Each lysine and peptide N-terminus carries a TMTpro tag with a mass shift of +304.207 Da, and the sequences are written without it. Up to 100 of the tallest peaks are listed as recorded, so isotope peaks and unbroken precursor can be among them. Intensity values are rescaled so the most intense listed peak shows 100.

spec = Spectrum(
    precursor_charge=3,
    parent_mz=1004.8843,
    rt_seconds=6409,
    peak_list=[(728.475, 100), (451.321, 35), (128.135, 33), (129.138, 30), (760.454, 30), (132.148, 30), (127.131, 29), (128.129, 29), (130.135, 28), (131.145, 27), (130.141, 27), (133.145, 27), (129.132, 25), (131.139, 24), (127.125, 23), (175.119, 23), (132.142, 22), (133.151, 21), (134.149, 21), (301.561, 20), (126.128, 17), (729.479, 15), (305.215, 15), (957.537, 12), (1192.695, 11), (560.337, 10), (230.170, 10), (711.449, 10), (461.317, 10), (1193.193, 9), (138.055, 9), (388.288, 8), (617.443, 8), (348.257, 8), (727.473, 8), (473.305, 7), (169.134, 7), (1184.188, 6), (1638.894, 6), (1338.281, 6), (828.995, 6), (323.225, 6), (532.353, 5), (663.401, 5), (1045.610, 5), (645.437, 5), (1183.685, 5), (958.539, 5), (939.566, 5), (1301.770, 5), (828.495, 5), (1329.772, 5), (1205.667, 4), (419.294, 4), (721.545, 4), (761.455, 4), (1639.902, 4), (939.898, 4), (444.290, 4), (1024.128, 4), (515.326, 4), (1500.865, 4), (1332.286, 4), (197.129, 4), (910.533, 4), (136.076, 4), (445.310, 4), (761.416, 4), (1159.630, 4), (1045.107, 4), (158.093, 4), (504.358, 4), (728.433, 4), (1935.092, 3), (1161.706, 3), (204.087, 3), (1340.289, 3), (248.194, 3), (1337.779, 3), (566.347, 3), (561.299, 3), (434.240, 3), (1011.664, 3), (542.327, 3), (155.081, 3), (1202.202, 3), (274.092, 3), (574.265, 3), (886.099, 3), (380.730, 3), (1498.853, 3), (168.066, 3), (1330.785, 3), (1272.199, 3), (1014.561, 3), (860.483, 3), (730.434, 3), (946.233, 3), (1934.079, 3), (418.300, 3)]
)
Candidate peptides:
1) RAIT[+79.9663]PPVAS[+79.9663]PVGRPLYLPPDK (99%)
Modified residues: phosphorylation on T4 and phosphorylation on S9
Formula: C120[13C]14H222N30[15N]4O39P2
Precursor error: +1.7 ppm
Backbone bonds with an ion: 9 of 20
Species: Mus musculus
Order not fixed by the main ion series: T4-S9, P10-V11, G12-L17
Ions assigned: 451.321 [y1] | 566.347 [y2] | 663.401 [y3] | 760.454 [y4] | 380.730 [y4++] | 730.434 [y10++] | 828.495 [y12++] | 461.317 [b1] | 532.353 [b2] | 645.437 [b3] | 323.225 [b3++] | 1045.107 [y17-H3PO4++] | 515.326 [b2-NH3] | 728.475 [b4-H3PO4] | 504.358 [a2] | 617.443 [a3] | 136.076 [immonium Y] | 305.215 [cleaved tag] | 126.128 [reporter ion] | 127.125 [reporter ion] | 127.131 [reporter ion] | 128.129 [reporter ion] | 128.135 [reporter ion] | 129.132 [reporter ion] | 129.138 [reporter ion] | 130.135 [reporter ion] | 130.141 [reporter ion] | 131.139 [reporter ion] | 131.145 [reporter ion] | 132.142 [reporter ion] | 132.148 [reporter ion] | 133.145 [reporter ion] | 133.151 [reporter ion] | 134.149 [reporter ion] | 729.479 [b4-H3PO4 isotope] | 761.455 [y4 isotope] | 828.995 [y12++ isotope] | 1045.610 [y17-H3PO4++ isotope]

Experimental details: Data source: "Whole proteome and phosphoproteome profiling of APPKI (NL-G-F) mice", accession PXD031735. Biological source: Mus musculus. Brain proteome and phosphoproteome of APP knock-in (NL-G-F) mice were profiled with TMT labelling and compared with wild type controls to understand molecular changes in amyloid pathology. Recorded for this sample: material: brain. The digestion used trypsin. Instrument: Q Exactive HF; fragmentation: HCD.